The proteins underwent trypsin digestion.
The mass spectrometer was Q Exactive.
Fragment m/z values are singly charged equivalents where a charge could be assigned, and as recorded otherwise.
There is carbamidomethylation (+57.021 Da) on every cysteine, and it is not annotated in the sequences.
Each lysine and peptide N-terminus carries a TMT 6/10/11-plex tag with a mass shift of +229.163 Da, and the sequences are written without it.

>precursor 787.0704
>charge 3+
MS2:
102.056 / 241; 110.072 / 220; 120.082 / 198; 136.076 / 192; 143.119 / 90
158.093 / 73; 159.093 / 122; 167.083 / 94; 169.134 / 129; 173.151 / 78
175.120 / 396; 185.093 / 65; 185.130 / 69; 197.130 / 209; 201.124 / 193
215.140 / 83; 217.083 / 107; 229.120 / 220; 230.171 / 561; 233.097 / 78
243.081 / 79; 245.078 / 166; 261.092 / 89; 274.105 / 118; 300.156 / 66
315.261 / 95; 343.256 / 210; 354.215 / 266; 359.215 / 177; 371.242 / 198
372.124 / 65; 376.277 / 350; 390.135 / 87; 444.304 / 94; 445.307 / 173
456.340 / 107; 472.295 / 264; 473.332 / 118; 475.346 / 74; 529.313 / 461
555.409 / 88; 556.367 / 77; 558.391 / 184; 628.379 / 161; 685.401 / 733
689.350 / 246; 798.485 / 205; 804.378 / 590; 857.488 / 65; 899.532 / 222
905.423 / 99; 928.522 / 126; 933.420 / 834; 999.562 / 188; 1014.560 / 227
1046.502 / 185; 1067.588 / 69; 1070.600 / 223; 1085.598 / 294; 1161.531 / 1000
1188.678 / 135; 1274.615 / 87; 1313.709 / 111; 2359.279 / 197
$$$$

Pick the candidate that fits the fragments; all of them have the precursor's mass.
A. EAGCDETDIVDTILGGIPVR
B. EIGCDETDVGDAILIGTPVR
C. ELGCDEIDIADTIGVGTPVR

C: ELGCDEIDIADTIGVGTPVR.

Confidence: 0.99
Peak annotations: y1 = 175.120 | y3 = 371.242 | y6 = 628.379 | y7 = 685.401 | y8 = 798.485 | y9 = 899.532 | y10 = 1014.560 | y11 = 1085.598 | y13 = 1313.709 | b1 = 359.215 | b2 = 472.295 | b4 = 689.350 | b5 = 804.378 | b6 = 933.420 | b7 = 1046.502 | b8 = 1161.531 | b9 = 1274.615 | y1-NH3 = 158.093 | y3-NH3 = 354.215 | y11-H2O = 1067.588 | a2 = 444.304 | a6 = 905.423 | internal PV-CO = 169.134 | internal IA = 185.130 | internal PV = 197.130 | internal ID-CO = 201.124 | internal TI = 215.140 | internal DT = 217.083 | internal ID = 229.120 | internal DE = 245.078 | internal DIA = 300.156 | E immonium = 102.056 | intact tag = 230.171